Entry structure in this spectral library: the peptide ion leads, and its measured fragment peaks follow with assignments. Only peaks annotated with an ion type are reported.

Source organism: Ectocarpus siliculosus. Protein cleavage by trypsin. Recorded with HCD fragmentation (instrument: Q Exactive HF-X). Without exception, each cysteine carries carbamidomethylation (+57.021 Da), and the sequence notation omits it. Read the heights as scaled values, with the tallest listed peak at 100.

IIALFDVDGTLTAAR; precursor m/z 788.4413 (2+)
120.0812	70 [F immonium]
157.1339	17 [IA-CO internal]
175.1191	29 [y1]
185.1290	24 [IA internal]
187.1443	7 [TL-CO internal]
197.1285	9 [TL-H2O internal]
199.1809	82 [a2]
215.1391	11 [TL internal]
227.1759	80 [b2]
233.1654	9 [LF-CO internal]
261.1593	8 [LF internal]
263.1020	7 [FD internal]
298.2129	100 [b3]
332.1977	7 [ALF internal]
376.1871	9 [LFD internal]
383.3022	8 [a4]
411.2948	11 [b4]
418.2409	9 [y4]
445.2794	9 [IALF internal]
447.2224	8 [ALFD internal]
689.3953	48 [y7]
804.4199	46 [y8]
903.4919	33 [y9]
1018.5189	61 [y10]
1165.5863	73 [y11]
1278.6670	24 [y12]
1349.7128	40 [y13]
Assignment confidence: 0.99

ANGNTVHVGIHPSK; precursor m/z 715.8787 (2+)
110.0717	12 [H immonium]
129.1027	11 [y1-H2O]
147.1131	13 [y1]
169.0614	4 [b2-NH3]
185.0927	7 [PS internal]
186.0874	11 [b2]
216.1353	4 [y2-H2O]
234.1450	15 [y2]
235.1190	8 [HP internal]
237.1352	3 [VH internal]
243.1092	5 [b3]
273.1210	4 [GNT internal]
308.1717	7 [GIH internal]
313.1870	10 [y3-H2O]
331.1981	100 [y3]
357.1515	3 [b4]
407.2405	7 [HVGI internal]
437.7499	4 [y8^2+]
440.1870	5 [b5-H2O]
441.1684	5 [b5-NH3]
450.2467	9 [y4-H2O]
458.2010	4 [b5]
468.2591	14 [y4]
539.2581	5 [b6-H2O]
540.2455	3 [b6-NH3]
550.7861	6 [b11^2+]
594.8278	3 [y11^2+]
623.3401	12 [y12^2+]
638.3621	24 [y6]
642.8309	5 [b13^2+]
666.3306	4 [a7]
671.8517	3 [y13-NH3^2+]
680.3626	7 [y13^2+]
694.3264	15 [b7]
706.8791	15 [p-H2O^2+]
707.3702	26 [p-NH3^2+]
737.4285	14 [y7]
793.3966	12 [b8]
850.4208	7 [b9]
874.4891	35 [y8]
946.4705	3 [b10-NH3]
963.5013	14 [b10]
973.5590	12 [y9]
1072.5588	8 [a11]
1074.6068	9 [y10]
1083.5361	6 [b11-NH3]
1100.5604	30 [b11]
1245.6643	5 [y12]
Assignment confidence: 0.99

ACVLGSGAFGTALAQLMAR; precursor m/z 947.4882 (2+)
175.1192	39 [y1]
202.0825	15 [GSG internal]
230.1129	26 [GTA internal]
232.0748	82 [b2]
242.1508	14 [QL internal]
246.1568	12 [y2]
331.1435	83 [b3]
377.1962	15 [y3]
490.2783	12 [y4]
618.3418	19 [y5]
688.3397	12 [a8]
689.3792	25 [y6]
716.3401	12 [b8]
802.4572	19 [y7]
873.5103	22 [y8]
1031.5659	77 [y10]
1178.6343	66 [y11]
1249.6750	20 [y12]
1306.6930	59 [y13]
1393.7338	42 [y14]
1450.7472	100 [y15]
1563.8409	24 [y16]
Assignment confidence: 0.99